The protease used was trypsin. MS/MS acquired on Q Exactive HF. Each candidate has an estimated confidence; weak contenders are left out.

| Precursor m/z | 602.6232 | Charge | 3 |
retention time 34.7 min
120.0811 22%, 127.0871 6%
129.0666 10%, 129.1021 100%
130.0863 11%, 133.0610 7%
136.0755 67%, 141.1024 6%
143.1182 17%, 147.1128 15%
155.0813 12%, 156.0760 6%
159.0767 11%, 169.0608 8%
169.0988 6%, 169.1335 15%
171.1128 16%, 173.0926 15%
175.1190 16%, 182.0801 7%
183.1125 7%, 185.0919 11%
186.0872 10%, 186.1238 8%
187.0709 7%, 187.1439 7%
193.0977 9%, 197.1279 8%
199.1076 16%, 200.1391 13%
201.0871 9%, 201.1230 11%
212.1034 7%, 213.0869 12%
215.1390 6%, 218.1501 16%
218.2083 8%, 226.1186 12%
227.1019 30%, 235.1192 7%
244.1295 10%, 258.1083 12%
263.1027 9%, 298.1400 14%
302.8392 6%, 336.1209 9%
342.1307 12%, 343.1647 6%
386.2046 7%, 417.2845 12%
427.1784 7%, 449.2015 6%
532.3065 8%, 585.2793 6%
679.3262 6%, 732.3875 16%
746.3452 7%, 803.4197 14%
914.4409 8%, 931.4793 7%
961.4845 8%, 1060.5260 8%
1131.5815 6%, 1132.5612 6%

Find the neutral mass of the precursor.
The expression (m/z − 1.00728) × 3 evaluates to 1804.848 Da.

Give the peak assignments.
y1-H2O 129.1021, y1-NH3 130.0863, imm(Y) 136.0755, a2 143.1182, y1 147.1128, b2 171.1128, y2-H2O 200.1391, y2-NH3 201.1230, y2 218.1501, int(ADA) 258.1083, int(PEA) 298.1400, int(GYD) 336.1209, int(DPE) 342.1307, int(ADAK) 386.2046, y4 417.2845, int(PEAE) 427.1784, b4 449.2015, y5 532.3065, y13++ 679.3262, y7 732.3875, b7 746.3452, y8 803.4197, y9-NH3 914.4409, y9 931.4793, y10 1060.5260, y11 1131.5815

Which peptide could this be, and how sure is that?
LGYDPEAEQAEADAKAK [high, 99%]

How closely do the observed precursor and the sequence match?
The theoretical m/z is 602.6233, which gives an error of -0.1 ppm.

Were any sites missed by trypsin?
1, on the C-terminal side of K15.

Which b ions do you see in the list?
b2, b4 and b7.

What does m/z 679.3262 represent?
For m/z 679.3262, the assignment is y13++: the last 13 residues (PEAEQAEADAKAK), charge 2+.